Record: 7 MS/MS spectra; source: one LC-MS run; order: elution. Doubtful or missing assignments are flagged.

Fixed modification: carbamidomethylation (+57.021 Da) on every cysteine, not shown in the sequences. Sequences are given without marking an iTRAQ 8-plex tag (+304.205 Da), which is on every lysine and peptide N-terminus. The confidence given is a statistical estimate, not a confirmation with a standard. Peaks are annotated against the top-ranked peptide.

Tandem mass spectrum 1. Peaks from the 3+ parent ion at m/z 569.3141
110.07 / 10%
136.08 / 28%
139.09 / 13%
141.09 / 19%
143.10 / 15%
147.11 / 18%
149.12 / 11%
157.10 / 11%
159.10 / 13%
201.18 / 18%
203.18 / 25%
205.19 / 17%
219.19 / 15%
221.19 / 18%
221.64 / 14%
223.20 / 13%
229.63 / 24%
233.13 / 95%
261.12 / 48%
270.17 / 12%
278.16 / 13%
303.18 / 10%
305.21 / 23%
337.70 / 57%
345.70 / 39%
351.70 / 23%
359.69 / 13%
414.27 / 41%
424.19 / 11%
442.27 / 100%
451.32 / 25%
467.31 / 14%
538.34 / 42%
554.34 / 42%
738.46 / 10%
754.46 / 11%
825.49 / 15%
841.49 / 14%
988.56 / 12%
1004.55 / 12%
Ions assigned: y1 +K at 451.32 | y2 +S at 538.34 | y4 +SI at 738.46 | y5 +S at 825.49 | y6 +Y at 988.56 | b1 +H at 442.27 | b1^2+ at 221.64 | b2^2+ +P(+15.99) at 278.16 | b3^2+ +Y at 359.69 | a1 at 414.27 | Imm-H at 110.07 | Imm-Y at 136.08 | tag ion at 305.21
Possible identities: {"HP(+15.99)YYSSISK": 0.70, "something unlisted": 0.30}

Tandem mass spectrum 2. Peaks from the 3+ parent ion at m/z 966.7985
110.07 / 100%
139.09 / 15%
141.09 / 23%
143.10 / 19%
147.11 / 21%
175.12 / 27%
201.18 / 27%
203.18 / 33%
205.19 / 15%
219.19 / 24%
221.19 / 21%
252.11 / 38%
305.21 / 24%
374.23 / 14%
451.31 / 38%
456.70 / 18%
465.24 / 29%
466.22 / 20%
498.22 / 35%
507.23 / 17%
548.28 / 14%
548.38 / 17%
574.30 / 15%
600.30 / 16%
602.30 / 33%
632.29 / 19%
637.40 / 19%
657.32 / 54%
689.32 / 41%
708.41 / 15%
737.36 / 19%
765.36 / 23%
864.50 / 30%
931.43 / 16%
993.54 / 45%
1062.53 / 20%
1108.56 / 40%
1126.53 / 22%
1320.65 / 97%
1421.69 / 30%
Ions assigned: y1 +R at 175.12 | y6 at 708.41 | y8 +GV at 864.50 | y9 +E at 993.54 | y10 +D at 1108.56 | y12 +PD at 1320.65 | y13 +T at 1421.69 | b1 +C at 465.24 | b2 +H at 602.30 | b3 +Y at 765.36 | b4^2+ +M(+15.99) at 456.70 | b5^2+ +T at 507.23 | b6 +I at 1126.53 | b7^2+ +H at 632.29 | b8^2+ +N at 689.32 | b5-H2O^2+ at 498.22 | b6-CH4SO at 1062.53 | a2 at 574.30 | a3 at 737.36 | int(HN) at 252.11 | Imm-H at 110.07
Possible identities: {"CHYM(+15.99)TIHNVTPDDEGVYSVIAR picked at isotope +1": 0.99}
Mods: oxidation on M4

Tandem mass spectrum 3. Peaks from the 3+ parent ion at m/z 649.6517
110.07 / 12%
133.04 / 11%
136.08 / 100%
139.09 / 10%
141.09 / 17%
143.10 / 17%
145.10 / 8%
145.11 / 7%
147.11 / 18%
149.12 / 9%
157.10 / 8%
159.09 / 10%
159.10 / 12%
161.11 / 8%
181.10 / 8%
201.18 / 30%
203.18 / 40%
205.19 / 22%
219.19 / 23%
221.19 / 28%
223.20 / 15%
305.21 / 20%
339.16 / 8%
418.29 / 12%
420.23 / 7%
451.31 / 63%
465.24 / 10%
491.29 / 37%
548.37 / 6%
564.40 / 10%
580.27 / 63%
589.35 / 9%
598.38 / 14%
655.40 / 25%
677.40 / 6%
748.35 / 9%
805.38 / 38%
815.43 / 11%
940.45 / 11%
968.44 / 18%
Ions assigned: y1 +K at 451.31 | y2 +F at 598.38 | y3 +G at 655.40 | y4 +C at 815.43 | b1 +C at 465.24 | b2 +D at 580.27 | b4 +PA at 748.35 | b5 +G at 805.38 | b6 +Y at 968.44 | a6 at 940.45 | Imm-C(cam) at 133.04 | Imm-Y at 136.08 | tag ion at 305.21
Possible identities: {"CDPAGYYCGFK picked at isotope +1": 0.99}
Mods: only the fixed ones

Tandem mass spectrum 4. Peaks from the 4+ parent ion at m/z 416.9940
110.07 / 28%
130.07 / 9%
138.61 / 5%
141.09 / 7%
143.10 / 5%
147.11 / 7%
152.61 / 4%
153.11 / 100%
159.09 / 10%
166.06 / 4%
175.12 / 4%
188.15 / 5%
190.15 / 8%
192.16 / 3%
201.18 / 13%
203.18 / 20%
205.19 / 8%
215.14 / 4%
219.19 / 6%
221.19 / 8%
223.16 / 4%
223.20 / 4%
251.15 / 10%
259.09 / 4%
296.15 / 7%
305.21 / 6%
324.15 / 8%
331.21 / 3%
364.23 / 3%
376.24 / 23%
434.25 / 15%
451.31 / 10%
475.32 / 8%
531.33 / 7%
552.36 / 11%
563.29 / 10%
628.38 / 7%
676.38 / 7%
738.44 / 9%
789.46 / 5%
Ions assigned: y1 +K at 451.31 | y2 +T at 552.36 | y3 +W at 738.44 | b1 +E at 434.25 | b2 +E at 563.29 | b3 +L at 676.38 | b4 +L at 789.46 | int(LLH) at 364.23 | Imm-H at 110.07 | Imm-W at 159.09
Possible identities: {"EELLHWTK picked at isotope +1": 0.99}
Mods: only the fixed ones

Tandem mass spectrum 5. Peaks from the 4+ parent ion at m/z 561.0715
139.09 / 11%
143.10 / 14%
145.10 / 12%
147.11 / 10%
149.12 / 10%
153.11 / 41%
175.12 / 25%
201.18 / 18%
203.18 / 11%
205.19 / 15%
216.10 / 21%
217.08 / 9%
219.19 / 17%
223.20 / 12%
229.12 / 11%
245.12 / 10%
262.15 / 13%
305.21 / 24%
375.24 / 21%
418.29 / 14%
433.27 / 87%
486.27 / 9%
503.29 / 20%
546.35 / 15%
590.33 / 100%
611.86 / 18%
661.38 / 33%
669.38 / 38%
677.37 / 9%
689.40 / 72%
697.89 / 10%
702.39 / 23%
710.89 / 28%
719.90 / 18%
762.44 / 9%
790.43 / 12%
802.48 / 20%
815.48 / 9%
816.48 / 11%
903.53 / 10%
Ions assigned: y1 +R at 175.12 | y2 +S at 262.15 | y3 +L at 375.24 | y4 +Q at 503.29 | y5 +S at 590.33 | y6 +V at 689.40 | y7 +L at 802.48 | y8 +T at 903.53 | b2 +QL at 546.35 | b3 +D at 661.38 | b4 +E at 790.43 | b5^2+ +K at 611.86 | b6^2+ +D at 669.38 | b7^2+ +T at 719.90 | y2-NH3 at 245.12 | y4-NH3 at 486.27 | b7-H2O^2+ at 710.89 | int(SQ) at 216.10 | int(DT) at 217.08 | int(LD) at 229.12
Possible identities: {"QLDEKDTLVSQLSR picked at isotope +1": 0.99}
Mods: only the fixed ones

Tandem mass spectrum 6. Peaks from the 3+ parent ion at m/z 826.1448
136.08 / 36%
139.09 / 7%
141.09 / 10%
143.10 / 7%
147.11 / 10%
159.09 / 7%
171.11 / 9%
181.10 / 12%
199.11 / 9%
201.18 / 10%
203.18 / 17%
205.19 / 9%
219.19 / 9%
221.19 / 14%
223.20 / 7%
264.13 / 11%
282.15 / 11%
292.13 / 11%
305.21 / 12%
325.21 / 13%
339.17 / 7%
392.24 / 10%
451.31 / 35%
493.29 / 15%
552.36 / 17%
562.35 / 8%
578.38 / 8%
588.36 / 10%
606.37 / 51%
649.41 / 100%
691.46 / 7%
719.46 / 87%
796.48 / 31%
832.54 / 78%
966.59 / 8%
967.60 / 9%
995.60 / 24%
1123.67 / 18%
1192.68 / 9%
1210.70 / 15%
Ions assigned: y1 +K at 451.31 | y2 +T at 552.36 | y3 +P at 649.41 | y3^2+ at 325.21 | y4 +F at 796.48 | y6 +GL at 966.59 | b1 +S at 392.24 | b2 +T at 493.29 | b3 +L at 606.37 | b4 +L at 719.46 | b5 +L at 832.54 | b6 +Y at 995.60 | b7 +Q at 1123.67 | b8 +S at 1210.70 | b3-H2O at 588.36 | b8-H2O at 1192.68 | a3 at 578.38 | a4 at 691.46 | a6 at 967.60 | int(GL) at 171.11 | int(PT-H2O) at 181.10 | int(PT) at 199.11 | int(YQ-CO) at 264.13 | int(YQ) at 292.13 | Imm-Y at 136.08
Possible identities: {"STLLLYQSPTTGLFPTK picked at isotope +1": 0.99}
Mods: only the fixed ones

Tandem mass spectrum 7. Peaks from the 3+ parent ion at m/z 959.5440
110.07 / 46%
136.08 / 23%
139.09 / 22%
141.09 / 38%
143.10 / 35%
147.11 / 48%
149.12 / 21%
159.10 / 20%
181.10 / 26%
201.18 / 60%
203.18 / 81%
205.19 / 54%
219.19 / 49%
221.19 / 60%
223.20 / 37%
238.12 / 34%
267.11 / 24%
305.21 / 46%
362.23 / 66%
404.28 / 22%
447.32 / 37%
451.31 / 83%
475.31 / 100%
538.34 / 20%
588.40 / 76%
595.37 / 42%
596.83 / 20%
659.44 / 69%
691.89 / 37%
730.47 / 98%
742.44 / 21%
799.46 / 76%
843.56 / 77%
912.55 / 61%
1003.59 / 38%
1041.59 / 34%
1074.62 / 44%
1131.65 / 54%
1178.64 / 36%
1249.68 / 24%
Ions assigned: y1 +K at 451.31 | y2 +S at 538.34 | y3 +G at 595.37 | y4 +F at 742.44 | y5 +G at 799.46 | y6 +I at 912.55 | y7 +E at 1041.59 | y8 +H at 1178.64 | y9 +A at 1249.68 | b1 +G at 362.23 | b2 +L at 475.31 | b3 +I at 588.40 | b4 +A at 659.44 | b5 +A at 730.47 | b6 +I at 843.56 | b7 +C at 1003.59 | b8 +A at 1074.62 | b9 +G at 1131.65 | a2 at 447.32 | int(HE) at 267.11 | Imm-H at 110.07
Possible identities: {"GLIAAICAGPTALLAHEIGFGSK picked at isotope +1": 0.99}
Mods: only the fixed ones

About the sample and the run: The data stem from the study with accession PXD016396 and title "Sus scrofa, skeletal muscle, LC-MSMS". The sample comes from Sus scrofa domesticus. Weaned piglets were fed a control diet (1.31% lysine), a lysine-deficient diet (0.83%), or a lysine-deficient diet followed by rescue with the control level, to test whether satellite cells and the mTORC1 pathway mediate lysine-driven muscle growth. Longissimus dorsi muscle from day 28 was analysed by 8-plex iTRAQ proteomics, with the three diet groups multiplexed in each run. The sample: run type: fraction series; strain: Duroc x Landrace x Large White crossbred; material: longissimus dorsi skeletal muscle; multiplexed diets: control (1.31% lysine), lysine deficiency (0.83% lysine), lysine rescue, pooled reference; fraction: 14. Digestion of the proteins employed trypsin. Mass spectrometer Orbitrap Fusion, fragmentation HCD.